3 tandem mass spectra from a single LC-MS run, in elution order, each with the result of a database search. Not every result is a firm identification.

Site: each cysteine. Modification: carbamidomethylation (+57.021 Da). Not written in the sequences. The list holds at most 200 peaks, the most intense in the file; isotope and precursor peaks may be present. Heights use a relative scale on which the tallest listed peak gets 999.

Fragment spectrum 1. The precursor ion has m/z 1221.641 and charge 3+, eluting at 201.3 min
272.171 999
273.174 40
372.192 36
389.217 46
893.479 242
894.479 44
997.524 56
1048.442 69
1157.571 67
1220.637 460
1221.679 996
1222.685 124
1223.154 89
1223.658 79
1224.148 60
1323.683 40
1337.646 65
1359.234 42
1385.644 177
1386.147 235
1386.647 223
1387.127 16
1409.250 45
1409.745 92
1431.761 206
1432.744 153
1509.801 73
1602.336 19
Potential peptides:
1. QLFAGQ(+0.98)SLTAAEPLIEPHVEVPEAAAVPAAAPVDPR - less likely, 30%
2. something unlisted - more likely than not, 70%
Observed mass: 3661.901 Da
Ion assignments: y2 272.171; y2 M+1 273.174; b3-NH3 372.192; b3 389.217; y9 893.479; y9 M+1 894.479; y28^2 1409.250; y28^2 M+1 1409.745; y15 1431.761; y32^2 1602.336

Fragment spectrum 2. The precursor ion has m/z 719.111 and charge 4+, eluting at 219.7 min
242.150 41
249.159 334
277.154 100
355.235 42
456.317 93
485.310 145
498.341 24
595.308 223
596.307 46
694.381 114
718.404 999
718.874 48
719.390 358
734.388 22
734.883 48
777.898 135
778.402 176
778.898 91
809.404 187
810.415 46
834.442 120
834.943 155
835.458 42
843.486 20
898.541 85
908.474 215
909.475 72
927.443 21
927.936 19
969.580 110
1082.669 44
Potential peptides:
1. YILQDAADRLGFVDCNIVDVPWHR selected as M+1 - less likely, 30%
2. YILQDAADRLGFVDCNLVDVPWHR selected as M+1 - less likely, 30%
3. something unlisted - about even, 40%
Observed mass: 2872.415 Da (M+1 peak)
Ion assignments (top candidate): int. LQ 242.150; a2 249.159; b2 277.154; int. ILQ 355.235; y4 595.308; y4 M+1 596.307; y5 694.381; y6 809.404; y7 908.474; y7 M+1 909.475

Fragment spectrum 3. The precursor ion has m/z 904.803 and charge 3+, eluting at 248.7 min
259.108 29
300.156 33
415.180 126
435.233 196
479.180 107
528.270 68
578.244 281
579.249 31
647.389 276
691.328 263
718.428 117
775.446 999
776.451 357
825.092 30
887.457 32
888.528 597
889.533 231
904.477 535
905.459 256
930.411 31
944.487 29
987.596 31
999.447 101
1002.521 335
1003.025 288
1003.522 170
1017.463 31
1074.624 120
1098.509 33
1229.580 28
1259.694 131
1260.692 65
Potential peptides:
1. YDAEVIPGVCSM(+15.99)LGGASVLGAPLVYR selected as M+2 - highly likely, 90%
PTMs: oxidation on M12; Chemical formula: C120H192N30O37S2; Backbone bonds with an ion: 11 of 25; Protein match: Precorrin-2 C(20)-methyltransferase (cobI, Q88DJ8); Residues: 129-154; Observed mass: 2711.387 Da (M+2 peak); Residues whose order the peaks leave open: Y1-E4, P7-V9, C10-L13, G14-A16, P22-R26
Ion assignments: int. AEV 300.156; int. DAEV 415.180; b4 479.180; b5 578.244; b5 M+1 579.249; y5 647.389; b6 691.328; y6 718.428; y7 775.446; y7 M+1 776.451; y8 888.528; y8 M+1 889.533; b9 944.487; y9 987.596; y10 1074.624; y13 1259.694; y13 M+1 1260.692

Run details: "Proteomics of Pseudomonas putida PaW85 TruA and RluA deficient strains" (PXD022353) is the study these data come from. The specimen is from Pseudomonas putida KT2440. Sample conditions: strain: PaW85 (KT2440 isogenic); material: whole cells; genotype: rluA deletion; medium: M9 glucose + casamino acids; time: mid-log phase. The digest was prepared with trypsin. The peptides were measured on LTQ Orbitrap XL.